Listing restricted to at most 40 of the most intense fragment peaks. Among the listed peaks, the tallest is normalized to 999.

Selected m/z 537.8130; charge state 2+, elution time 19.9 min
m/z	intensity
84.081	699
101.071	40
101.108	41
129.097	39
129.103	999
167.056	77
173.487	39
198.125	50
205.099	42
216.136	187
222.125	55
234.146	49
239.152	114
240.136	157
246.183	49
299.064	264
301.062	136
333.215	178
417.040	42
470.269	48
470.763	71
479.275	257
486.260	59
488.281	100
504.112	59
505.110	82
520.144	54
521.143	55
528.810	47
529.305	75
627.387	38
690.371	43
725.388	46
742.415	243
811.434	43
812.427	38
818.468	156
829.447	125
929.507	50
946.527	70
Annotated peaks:
246.18 y2
333.22 y3
690.37 y6
818.47 y7
946.53 y8
627.39 b5
742.42 b6
829.45 b7
479.28 b8(2+)
929.51 y8-17
239.15 b2-18
240.14 b2-17
725.39 b6-17
811.43 b7-18
812.43 b7-17
470.27 b8-18(2+)
470.76 b8-17(2+)
101.11 a1
528.81 prec-18(2+)
529.31 prec-17(2+)
486.26 int. KELD
84.08 Imm-K-17
101.07 Imm-Q
Top hit: KQKELDSKV (0.99)
PTMs: none; Formula: C46H83N13O16; Theoretical neutral mass: 1073.6081 Da; Error: +3.1 ppm; Intensity explained: 54%; Bonds covered: 7 of 8; Protein: Signal transducer and activator of transcription 1-alpha/beta (STAT1, P42224); Order taken from the database: E4-L5

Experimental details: This one is from Homo sapiens. Experimental condition: run type: fraction series; strain: SK-N-MC expressing HLA-A*02:01; material: cells; health: Ewing sarcoma; treatment: interferon gamma; dose: 100 IU/mL; time: 24 h; extract: HLA class I peptides (bb7.2 immunoprecipitation); fraction: 9. The experiment did not involve protease digestion of the sample. The fragmentation method was HCD, and the measurements were made on Orbitrap Fusion.